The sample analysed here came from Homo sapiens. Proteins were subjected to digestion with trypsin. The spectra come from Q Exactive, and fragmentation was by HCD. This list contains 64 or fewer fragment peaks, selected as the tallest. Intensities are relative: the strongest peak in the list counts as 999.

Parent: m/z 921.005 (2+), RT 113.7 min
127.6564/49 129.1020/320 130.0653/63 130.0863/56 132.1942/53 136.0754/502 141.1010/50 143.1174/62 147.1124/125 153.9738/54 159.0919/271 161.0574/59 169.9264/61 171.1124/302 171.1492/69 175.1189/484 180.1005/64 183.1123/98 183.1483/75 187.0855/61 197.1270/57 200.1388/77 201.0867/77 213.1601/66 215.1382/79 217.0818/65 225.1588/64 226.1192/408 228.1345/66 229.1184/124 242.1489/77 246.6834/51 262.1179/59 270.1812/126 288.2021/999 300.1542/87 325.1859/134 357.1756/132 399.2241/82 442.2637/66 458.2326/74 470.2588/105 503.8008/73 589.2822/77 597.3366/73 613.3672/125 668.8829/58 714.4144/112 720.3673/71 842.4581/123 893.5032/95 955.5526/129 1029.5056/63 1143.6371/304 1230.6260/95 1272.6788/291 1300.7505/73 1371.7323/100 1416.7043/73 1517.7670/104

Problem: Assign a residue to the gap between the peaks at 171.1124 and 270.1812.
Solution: The residue matching the gap of 99.0688 is valine (V), residue mass 99.0684.

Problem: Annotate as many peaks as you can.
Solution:
- 143.1174: a(2)
- 171.1124: b(2)
- 175.1189: y(1)
- 197.1270: TL-H2O internal
- 201.0867: EA internal
- 213.1601: LV internal
- 215.1382: TL internal
- 217.0818: ES internal
- 229.1184: VE internal
- 242.1489: LQ internal
- 270.1812: b(3)
- 288.2021: y(2)
- 300.1542: VEA internal
- 399.2241: b(4)
- 442.2637: a(5)
- 470.2588: b(5)
- 613.3672: y(5)
- 714.4144: y(6)
- 955.5526: y(8)
- 1143.6371: y(10)
- 1272.6788: y(11)

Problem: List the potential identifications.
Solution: GLVEAVESTLQTPLDIR [0.99]

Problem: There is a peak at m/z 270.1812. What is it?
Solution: Peak m/z 270.1812 -> b(3): the first 3 residues (GLV), charge 1+.